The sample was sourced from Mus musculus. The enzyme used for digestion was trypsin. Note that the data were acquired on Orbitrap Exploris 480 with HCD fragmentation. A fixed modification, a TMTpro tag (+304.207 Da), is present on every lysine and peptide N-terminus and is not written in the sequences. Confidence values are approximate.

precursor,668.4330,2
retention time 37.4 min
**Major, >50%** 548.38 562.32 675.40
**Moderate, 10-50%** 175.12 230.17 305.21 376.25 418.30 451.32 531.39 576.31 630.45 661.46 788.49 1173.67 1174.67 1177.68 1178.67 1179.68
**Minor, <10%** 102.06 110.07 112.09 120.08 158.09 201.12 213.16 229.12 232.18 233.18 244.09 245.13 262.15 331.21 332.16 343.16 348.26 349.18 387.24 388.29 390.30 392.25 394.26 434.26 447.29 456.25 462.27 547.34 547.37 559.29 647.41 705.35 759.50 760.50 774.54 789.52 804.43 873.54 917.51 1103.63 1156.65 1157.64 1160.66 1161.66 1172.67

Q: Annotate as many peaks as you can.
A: y1 +K (451.32) | y2 +P (548.38) | y3 +L (661.46) | y4 +I (774.54) | b1 +A (376.25) | b2 +A (447.29) | b3 +D (562.32) | b4 +I (675.40) | b5 +L (788.49) | a1 (348.26) | a4 (647.41) | a5 (760.50) | DI-CO internal (201.12) | DI internal (229.12) | tag ion (305.21)

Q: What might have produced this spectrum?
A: AADILPK - confident
Likely interfering peptide: LIVENLSSR (2+), giving y1 (175.12) | y2 (262.15) | y3 (349.18) | y4 (462.27) | b2 (531.39) | y5 (576.31) | b3 (630.45) | y6 (705.35) | b4 (759.50) | y7 (804.43) | b5 (873.54) | y8 (917.51)